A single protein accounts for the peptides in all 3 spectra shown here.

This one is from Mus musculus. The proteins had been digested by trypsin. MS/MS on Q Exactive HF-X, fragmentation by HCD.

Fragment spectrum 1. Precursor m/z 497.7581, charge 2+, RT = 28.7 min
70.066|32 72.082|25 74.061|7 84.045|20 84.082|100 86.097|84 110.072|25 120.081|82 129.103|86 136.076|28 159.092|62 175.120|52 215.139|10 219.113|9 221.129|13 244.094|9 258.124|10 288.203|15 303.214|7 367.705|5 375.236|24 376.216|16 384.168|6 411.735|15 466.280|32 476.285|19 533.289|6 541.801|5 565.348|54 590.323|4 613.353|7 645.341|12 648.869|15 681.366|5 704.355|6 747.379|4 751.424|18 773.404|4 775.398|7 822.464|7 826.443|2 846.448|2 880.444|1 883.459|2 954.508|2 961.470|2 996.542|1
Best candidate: GDAWVYKR - near certain
Annotation: [(175.12, "y1"), (303.21, "y2"), (466.28, "y3"), (565.35, "y4"), (751.42, "y5"), (376.22, "y5 2+"), (822.46, "y6"), (411.74, "y6 2+"), (244.09, "b3"), (367.71, "y5-NH3 2+"), (72.08, "imm(V)"), (84.08, "imm(K-NH3)"), (136.08, "imm(Y)"), (159.09, "imm(W)")]

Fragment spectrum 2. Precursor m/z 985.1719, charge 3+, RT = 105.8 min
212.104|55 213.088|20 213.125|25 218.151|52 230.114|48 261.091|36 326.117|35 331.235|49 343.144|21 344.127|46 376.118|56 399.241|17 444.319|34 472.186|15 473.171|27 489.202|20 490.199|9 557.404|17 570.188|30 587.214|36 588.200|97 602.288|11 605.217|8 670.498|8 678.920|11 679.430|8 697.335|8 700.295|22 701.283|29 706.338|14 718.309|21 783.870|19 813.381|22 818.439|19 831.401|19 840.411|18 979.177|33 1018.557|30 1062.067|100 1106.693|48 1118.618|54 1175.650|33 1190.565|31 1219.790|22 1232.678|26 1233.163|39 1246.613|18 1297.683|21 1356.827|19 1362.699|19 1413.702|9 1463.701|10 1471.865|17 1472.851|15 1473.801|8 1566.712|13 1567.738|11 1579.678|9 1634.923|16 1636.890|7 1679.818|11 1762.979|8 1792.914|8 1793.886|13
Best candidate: QTMEDLISSWQYDHLTATYLLLLAK - near certain
Annotation: [(218.15, "y2"), (331.24, "y3"), (444.32, "y4"), (557.40, "y5"), (670.50, "y6"), (1106.69, "y10"), (1219.79, "y11"), (1356.83, "y12"), (678.92, "y12 2+"), (1471.87, "y13"), (1634.92, "y14"), (1762.98, "y15"), (1018.56, "y17 2+"), (1062.07, "y18 2+"), (1118.62, "y19 2+"), (1232.68, "y21 2+"), (1362.70, "y23 2+"), (230.11, "b2"), (490.20, "b4"), (605.22, "b5"), (718.31, "b6"), (831.40, "b7"), (212.10, "b2-H2O"), (213.09, "b2-NH3"), (343.14, "b3-H2O"), (344.13, "b3-NH3"), (472.19, "b4-H2O"), (473.17, "b4-NH3"), (587.21, "b5-H2O"), (588.20, "b5-NH3"), (700.30, "b6-H2O"), (701.28, "b6-NH3"), (813.38, "b7-H2O"), (1579.68, "b13-H2O"), (1190.57, "b20-NH3 2+"), (1246.61, "b21-H2O 2+"), (979.18, "p-H2O 3+"), (261.09, "internal ME"), (376.12, "internal MED"), (489.20, "internal MEDL")]

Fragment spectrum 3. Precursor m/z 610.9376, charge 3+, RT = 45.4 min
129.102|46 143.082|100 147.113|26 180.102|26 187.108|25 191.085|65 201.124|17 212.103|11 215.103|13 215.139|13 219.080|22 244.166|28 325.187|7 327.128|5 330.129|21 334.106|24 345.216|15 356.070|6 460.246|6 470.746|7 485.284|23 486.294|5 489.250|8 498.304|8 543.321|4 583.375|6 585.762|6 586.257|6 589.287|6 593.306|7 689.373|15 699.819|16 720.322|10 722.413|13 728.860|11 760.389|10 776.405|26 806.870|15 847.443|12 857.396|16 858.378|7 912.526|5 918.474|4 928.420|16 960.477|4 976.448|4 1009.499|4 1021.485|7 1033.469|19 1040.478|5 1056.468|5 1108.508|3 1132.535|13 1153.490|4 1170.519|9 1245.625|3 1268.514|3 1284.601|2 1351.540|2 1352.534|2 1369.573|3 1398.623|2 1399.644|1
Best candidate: SMDVDLNQAHMEDTPK - near certain
Annotation: [(147.11, "y1"), (244.17, "y2"), (345.22, "y3"), (460.25, "y4"), (589.29, "y5"), (720.32, "y6"), (857.40, "y7"), (928.42, "y8"), (1056.47, "y9"), (1170.52, "y10"), (585.76, "y10 2+"), (1398.62, "y12"), (699.82, "y12 2+"), (806.87, "y14 2+"), (219.08, "b2"), (334.11, "b3"), (129.10, "y1-H2O"), (1153.49, "y10-NH3"), (191.09, "a2"), (330.13, "internal DVD")]

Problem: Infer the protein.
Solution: Maternal embryonic leucine zipper kinase (Melk, Q61846).

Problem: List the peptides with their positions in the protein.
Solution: QTMEDLISSWQYDHLTATYLLLLAK (299-323), SMDVDLNQAHMEDTPK (497-512), GDAWVYKR (625-632).

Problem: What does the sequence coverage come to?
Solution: They account for 49 of the protein's 643 residues (8%).